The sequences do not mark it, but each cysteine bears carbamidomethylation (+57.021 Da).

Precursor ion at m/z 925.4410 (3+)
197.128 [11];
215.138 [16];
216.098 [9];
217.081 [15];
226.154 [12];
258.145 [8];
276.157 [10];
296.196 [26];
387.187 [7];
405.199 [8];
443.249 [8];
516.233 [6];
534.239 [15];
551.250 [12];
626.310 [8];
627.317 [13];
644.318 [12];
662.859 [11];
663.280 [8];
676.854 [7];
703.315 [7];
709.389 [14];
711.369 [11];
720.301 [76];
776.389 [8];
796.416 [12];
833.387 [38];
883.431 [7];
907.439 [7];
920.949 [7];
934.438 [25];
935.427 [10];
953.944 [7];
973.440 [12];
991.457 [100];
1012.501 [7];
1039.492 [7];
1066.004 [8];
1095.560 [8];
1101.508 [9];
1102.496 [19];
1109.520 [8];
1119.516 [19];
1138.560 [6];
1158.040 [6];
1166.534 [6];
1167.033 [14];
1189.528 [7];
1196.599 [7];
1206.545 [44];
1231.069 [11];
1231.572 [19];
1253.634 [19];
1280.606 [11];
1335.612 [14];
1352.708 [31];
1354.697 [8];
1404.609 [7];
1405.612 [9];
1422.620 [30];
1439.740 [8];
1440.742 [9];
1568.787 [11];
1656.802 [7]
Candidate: LTVENSPKPETGVSESQGTLGEEEEK
Assignment confidence: confident
Monoisotopic mass: 2773.3141 Da | Backbone bonds with an ion: 20 of 25 | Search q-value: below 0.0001 | Measured neutral mass: 2773.301 Da | Order not fixed by the main ion series: L1-T2, P7-E10, E25-K26
Fragment matches: 197.128 is b2-H2O, 215.138 is b2, 216.098 is SQ internal, 217.081 is SE internal, 226.154 is PK internal, 258.145 is y2-H2O, 276.157 is y2, 296.196 is b3-H2O, 387.187 is y3-H2O, 405.199 is y3, 443.249 is b4, 516.233 is y4-H2O, 534.239 is y4, 551.250 is y10-H2O++, 626.310 is b6-H2O, 627.317 is b12++, 644.318 is b6, 663.280 is y5, 676.854 is b13++, 703.315 is y13-NH3++, 711.369 is b14-H2O++, 720.301 is y6, 776.389 is b15-NH3++, 833.387 is y7, 883.431 is b17-H2O++, 920.949 is b18++, 934.438 is y8, 973.440 is y9-H2O, 991.457 is y9, 1066.004 is y20++, 1095.560 is b10, 1101.508 is y10-H2O, 1102.496 is y10-NH3, 1109.520 is y21++, 1119.516 is y10, 1158.040 is y22-NH3++, 1166.534 is y22++, 1167.033 is y22++ 13C, 1189.528 is y11-NH3, 1196.599 is b11, 1206.545 is y11, 1231.069 is y23++, 1231.572 is y23++ 13C, 1253.634 is b12, 1280.606 is y24++, 1335.612 is y12, 1352.708 is b13, 1404.609 is y13-H2O, 1405.612 is y13-NH3, 1422.620 is y13, 1439.740 is b14, 1440.742 is b14 13C, 1568.787 is b15

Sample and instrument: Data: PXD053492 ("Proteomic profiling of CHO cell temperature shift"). The sample was obtained from Cricetulus griseus. Sample conditions: strain: CHO-K1 (monoclonal antibody producing); material: cells; medium: SFM-II; treatment: 37 °C (no shift). Digestion protease: trypsin. Measured on Orbitrap Eclipse (HCD).